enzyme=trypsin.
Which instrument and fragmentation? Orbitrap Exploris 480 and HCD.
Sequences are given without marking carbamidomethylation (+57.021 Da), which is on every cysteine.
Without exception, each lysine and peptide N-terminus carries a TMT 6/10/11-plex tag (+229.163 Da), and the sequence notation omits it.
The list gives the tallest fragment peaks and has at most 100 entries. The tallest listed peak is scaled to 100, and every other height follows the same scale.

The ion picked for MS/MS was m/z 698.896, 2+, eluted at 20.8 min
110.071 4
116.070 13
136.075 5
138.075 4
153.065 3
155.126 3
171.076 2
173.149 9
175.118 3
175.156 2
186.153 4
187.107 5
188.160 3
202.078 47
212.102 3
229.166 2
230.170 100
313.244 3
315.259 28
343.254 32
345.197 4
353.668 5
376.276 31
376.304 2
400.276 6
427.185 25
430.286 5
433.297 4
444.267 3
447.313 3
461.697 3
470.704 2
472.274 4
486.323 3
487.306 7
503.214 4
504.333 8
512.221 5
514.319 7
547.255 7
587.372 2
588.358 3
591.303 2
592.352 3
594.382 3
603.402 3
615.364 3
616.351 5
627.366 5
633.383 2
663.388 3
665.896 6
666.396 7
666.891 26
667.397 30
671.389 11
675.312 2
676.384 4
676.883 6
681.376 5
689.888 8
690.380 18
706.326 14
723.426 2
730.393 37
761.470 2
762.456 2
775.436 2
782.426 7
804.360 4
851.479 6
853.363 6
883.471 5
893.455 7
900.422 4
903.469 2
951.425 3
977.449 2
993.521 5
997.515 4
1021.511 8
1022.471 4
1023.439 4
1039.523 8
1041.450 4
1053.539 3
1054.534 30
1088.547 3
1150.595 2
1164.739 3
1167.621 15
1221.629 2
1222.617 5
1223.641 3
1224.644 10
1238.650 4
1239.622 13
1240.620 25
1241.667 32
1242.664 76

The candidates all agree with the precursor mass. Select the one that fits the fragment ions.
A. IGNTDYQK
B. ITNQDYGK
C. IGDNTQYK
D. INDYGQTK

Answer: A (IGNTDYQK). Matched b and y fragment ions: 14 for A, 5 for B, 8 for C and 4 for D.

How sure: very high, 99%
Peak annotations: 136.075 is Imm-Y, 230.170 is cleaved tag, 315.259 is a1, 343.254 is b1, 376.276 is y1, 400.276 is b2, 486.323 is a3, 487.306 is y2-NH3, 504.333 is y2, 514.319 is b3, 587.372 is a4, 615.364 is b4, 667.397 is y3, 689.888 is parent-H2O++, 690.380 is parent-NH3++, 730.393 is b5, 782.426 is y4, 883.471 is y5, 893.455 is b6, 993.521 is a7, 997.515 is y6, 1021.511 is b7, 1054.534 is y7